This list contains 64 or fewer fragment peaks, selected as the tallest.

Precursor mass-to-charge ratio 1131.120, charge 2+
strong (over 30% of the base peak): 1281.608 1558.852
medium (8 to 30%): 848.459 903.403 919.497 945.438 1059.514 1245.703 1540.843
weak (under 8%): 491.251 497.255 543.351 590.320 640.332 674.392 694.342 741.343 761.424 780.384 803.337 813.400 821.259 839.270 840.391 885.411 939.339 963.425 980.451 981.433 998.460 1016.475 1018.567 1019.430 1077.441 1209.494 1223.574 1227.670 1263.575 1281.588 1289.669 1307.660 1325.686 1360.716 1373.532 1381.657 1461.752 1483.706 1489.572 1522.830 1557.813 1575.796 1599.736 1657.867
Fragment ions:
- y5, 543.351
- y6 +M, 674.392
- y7 +S, 761.424
- y8 +S, 848.459
- y9 +A, 919.497
- y10 +V, 1018.567
- y12 +NL, 1245.703
- y13 +D, 1360.716
- y14 +T, 1461.752
- y16 +VP, 1657.867
- y12-H2O, 1227.670
- b12-NH3, 1325.686
Match: IDVLYVPTDNLVASSMPIVSK (confidence 99%)
Modifications: none; Calculated monoisotopic mass: 2260.2025 Da; Explained intensity: 20%; Backbone bonds with an ion: 10 of 20; Source protein: ABC-type transport system, sugar-family extracellular solute-binding protein (CD630_08730, Q18A65); Location: 230-250

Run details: Sample species: Clostridioides difficile 630. Experimental condition: strain: 630; method: 15N metabolic labelling; ZIC-HILIC fractionation; nanoLC FT-ICR MS/MS. The protein sample was treated with trypsin for digestion.